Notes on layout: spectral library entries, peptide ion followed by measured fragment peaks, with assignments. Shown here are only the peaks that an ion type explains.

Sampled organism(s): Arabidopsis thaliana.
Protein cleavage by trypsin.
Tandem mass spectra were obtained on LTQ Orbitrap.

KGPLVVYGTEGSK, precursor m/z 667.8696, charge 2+
129.101;0.67 "y1-H2O",
234.146;0.27 "y2",
291.165;0.43 "y3",
310.212;0.34 "internal PLV",
409.279;0.22 "internal PLVV",
495.329;0.29 "b5",
578.277;0.43 "y6",
741.343;0.71 "y7",
840.411;1.00 "y8",
939.484;0.47 "y9",
1206.643;0.59 "y12"
Estimated confidence: firm, 99%

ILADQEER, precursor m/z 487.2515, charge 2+
175.120;0.08 "y1",
199.180;0.38 "a2",
227.174;0.12 "b2",
561.265;0.22 "y4",
676.292;0.10 "y5",
747.330;1.00 "y6",
860.404;0.23 "y7",
861.405;0.26 "y7 iso1"
Estimated confidence: good, 95%

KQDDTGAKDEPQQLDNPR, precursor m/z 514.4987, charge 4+
226.119;0.15 "internal PQ",
272.172;0.27 "y2",
354.175;0.08 "b3-H2O",
386.216;0.30 "y3",
487.216;0.19 "b4",
501.243;1.00 "y4",
535.739;0.20 "b10-H2O++",
544.747;0.81 "b10++",
593.278;0.29 "b11++",
614.325;0.64 "y5",
648.790;0.17 "b12-NH3++",
657.300;0.52 "b12++",
716.319;0.15 "b7",
721.336;0.10 "b13++",
725.358;0.10 "y6-NH3",
742.386;0.50 "y6"
Estimated confidence: firm, 99%

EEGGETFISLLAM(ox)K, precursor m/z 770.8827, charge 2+
231.097;0.53 "a2",
294.148;0.34 "y2",
298.102;0.38 "b3-H2O",
365.186;0.41 "y3",
478.271;0.60 "y4",
678.385;1.00 "y6",
791.473;0.50 "y7",
874.537;0.55 "y8-CH4SO",
1039.587;0.42 "y9"
Estimated confidence: firm, 99%